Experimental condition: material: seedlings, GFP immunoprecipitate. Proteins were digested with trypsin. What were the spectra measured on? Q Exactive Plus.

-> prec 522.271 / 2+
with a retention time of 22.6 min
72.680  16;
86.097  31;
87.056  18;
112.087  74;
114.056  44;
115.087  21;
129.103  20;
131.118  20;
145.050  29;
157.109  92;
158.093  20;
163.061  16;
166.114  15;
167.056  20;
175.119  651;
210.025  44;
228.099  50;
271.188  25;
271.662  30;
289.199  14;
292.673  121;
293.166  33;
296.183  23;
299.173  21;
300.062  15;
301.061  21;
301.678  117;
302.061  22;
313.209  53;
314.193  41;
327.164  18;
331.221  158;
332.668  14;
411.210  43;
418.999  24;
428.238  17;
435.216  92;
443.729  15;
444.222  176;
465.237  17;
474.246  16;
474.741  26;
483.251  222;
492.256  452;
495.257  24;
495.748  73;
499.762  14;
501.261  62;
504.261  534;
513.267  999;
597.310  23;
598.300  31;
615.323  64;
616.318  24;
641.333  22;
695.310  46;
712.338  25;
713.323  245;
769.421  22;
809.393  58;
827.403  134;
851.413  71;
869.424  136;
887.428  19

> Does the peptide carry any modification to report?
Modified: yes (acetylation on the N-terminus).

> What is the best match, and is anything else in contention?
#1 [Acetyl]-ANVDRDRR (prob. 99%)

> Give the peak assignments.
imm(N) 87.056 | imm(R-NH3) 112.087 | b1 114.056 | y1-H2O 157.109 | y1-NH3 158.093 | y1 175.119 | b2 228.099 | y4-H2O^2 292.673 | y4-NH3^2 293.166 | a3 299.173 | y4^2 301.678 | y2-H2O 313.209 | y2-NH3 314.193 | b3 327.164 | y2 331.221 | y3-H2O 428.238 | b7^2 435.216 | prec-H2O^2 513.267 | b5 598.300 | b6-H2O 695.310 | b6 713.323 | b7-H2O 851.413 | b7 869.424

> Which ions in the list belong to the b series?
b1, b2, b3, b5, b6 and b7.

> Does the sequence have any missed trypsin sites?
2 (after R5 and R7).